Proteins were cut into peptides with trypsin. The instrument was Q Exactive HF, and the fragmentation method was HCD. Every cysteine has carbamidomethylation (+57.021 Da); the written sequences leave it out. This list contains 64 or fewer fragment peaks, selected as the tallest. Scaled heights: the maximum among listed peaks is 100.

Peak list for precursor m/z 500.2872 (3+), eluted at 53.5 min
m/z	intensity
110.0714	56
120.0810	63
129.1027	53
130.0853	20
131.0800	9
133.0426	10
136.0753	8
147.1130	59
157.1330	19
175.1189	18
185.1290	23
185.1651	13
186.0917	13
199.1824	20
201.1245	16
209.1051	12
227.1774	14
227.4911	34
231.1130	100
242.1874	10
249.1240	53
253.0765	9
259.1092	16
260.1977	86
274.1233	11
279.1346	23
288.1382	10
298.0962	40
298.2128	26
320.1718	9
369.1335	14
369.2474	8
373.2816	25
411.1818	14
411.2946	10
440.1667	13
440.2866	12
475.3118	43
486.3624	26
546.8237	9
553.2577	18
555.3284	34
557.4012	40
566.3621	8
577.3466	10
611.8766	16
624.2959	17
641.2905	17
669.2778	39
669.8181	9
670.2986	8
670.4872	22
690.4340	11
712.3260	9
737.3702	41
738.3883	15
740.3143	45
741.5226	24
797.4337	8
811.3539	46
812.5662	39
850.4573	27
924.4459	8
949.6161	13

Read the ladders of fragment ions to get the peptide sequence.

The 3+ precursor ion, m/z 500.2872, has neutral mass 1497.840 Da.

y series from the C-terminal end, starting value H2O + H+ (19.018):
y1 147.1130: +128.0952 = K
y2 260.1977: +113.0847 = L/I
y3 373.2816: +113.0839 = L/I
y4 486.3624: +113.0808 = L/I
y5 557.4012: +71.0388 = A
y6 670.4872: +113.0860 = L/I
y7 741.5226: +71.0354 = A
y8 812.5662: +71.0436 = A
y9 949.6161: +137.0499 = H
What remains between the final y ion and the whole peptide (MH+)? 549.23 = residues not identified by this step

The steps fix [gap 549.23]HAALALLLK, where a mass stands for residues that they leave open. Any L could be I.

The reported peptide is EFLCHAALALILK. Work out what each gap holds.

549.23: EFLC[Carbamidomethyl], 549.226 by calculation
The whole peptide comes to 1497.838 Da, against 1497.840 measured.

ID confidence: confident
Fragment ions: [(147.1130, "y(1) +K"), (260.1977, "y(2) +L"), (373.2816, "y(3) +I"), (486.3624, "y(4) +L"), (557.4012, "y(5) +A"), (670.4872, "y(6) +L"), (741.5226, "y(7) +A"), (812.5662, "y(8) +A"), (949.6161, "y(9) +H"), (475.3118, "y(9)^2"), (555.3284, "y(10)^2 +C"), (611.8766, "y(11)^2 +L"), (129.1027, "y(1)-H2O"), (130.0853, "y(1)-NH3"), (242.1874, "y(2)-H2O"), (546.8237, "y(10)-NH3^2"), (259.1092, "b(2)-H2O"), (669.2778, "b(5)-H2O"), (740.3143, "b(6)-H2O"), (811.3539, "b(7)-H2O"), (924.4459, "b(8)-H2O"), (249.1240, "a(2)"), (157.1330, "internal AL-CO"), (185.1290, "internal AL"), (199.1824, "internal LI-CO"), (209.1051, "internal HA"), (227.1774, "internal LI"), (274.1233, "internal LC"), (298.0962, "internal CH"), (298.2128, "internal LAL"), (369.1335, "internal CHA"), (369.2474, "internal ALAL"), (411.1818, "internal LCH"), (411.2946, "internal LALI"), (110.0714, "Imm-H"), (120.0810, "Imm-F"), (133.0426, "Imm-C(cam)")]